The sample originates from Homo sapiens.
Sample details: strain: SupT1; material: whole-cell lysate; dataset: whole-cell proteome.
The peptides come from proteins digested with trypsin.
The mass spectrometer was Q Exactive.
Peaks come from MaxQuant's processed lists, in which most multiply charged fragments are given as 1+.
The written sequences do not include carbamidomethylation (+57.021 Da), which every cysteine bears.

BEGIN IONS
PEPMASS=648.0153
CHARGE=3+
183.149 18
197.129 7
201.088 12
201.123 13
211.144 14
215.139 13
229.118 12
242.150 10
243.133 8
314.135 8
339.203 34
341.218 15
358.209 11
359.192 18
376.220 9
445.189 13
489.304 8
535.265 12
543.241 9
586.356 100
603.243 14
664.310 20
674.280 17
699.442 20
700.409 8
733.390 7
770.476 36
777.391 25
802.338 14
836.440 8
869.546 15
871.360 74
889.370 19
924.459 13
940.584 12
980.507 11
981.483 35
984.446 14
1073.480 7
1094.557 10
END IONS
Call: MPSESAAQSLAVALPLQTK [confident, 99%]
Precursor error: -0.0 ppm
Backbone bonds with an ion: 11 of 18
Organism: Homo sapiens
Observed mass: 1941.024 Da
Peak labels:
| m/z | ion |
|---|---|
| 586.356 | y5 |
| 871.360 | b9-H2O |
| 770.476 | y7 |
| 339.203 | internal PLQ |
| 699.442 | y6 |
| 889.370 | b9 |
| 183.149 | internal LP-CO |
| 359.192 | y3-NH3 |
| 674.280 | b7 |
| 869.546 | y8 |
| 341.218 | y6-H2O^2+ |
| 802.338 | b8 |
| 211.144 | internal LP |
| 603.243 | b6 |
| 984.446 | b10-H2O |
| 201.123 | internal SL |
| 940.584 | y9 |
| 358.209 | y3-H2O |
| 242.150 | internal LQ |
| 376.220 | y3 |
| 543.241 | internal PSESAA |
| 314.135 | internal PSE |
| 489.304 | y4 |
| 1073.480 | b11 |